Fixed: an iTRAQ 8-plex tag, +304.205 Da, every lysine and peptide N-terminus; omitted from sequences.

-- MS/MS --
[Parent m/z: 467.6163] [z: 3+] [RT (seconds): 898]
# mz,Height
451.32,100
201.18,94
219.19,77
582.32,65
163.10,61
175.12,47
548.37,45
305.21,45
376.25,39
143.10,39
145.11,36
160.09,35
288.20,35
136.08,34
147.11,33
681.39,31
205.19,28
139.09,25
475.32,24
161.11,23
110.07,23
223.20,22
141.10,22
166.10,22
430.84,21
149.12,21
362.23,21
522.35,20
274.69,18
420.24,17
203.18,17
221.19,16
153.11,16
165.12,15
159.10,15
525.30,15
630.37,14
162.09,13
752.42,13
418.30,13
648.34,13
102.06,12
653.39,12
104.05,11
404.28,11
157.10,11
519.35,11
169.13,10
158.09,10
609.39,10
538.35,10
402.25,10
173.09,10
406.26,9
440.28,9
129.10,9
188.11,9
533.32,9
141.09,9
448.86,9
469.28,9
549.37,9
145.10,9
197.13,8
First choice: GYGVATPK
Posterior probability: 99%
Modified residues: only the fixed ones | Formula: C50[13C]14H105N15[15N]2O17 | Calculated mass: 1399.8285 Da
Annotation: y1 (451.32) | b3 (582.32) | y2 (548.37) | tag ion (305.21) | immonium Y (136.08) | b4 (681.39) | b1 (362.23) | y2 2+ (274.69) | b2 (525.30) | b5 (752.42) | a4 (653.39)

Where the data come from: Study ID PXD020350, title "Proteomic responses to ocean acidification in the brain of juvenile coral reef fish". Taxonomy: Acanthochromis polyacanthus. Sample conditions: material: whole brain; time: juvenile, 5 weeks old; extract: protein, tryptic peptides, SCX fractionated; mixed channels: control and elevated CO2 (short-term, long-term, inter-generational) for sensitive and tolerant parental phenotypes. Digestion: trypsin. Acquisition instrument: Q Exactive HF.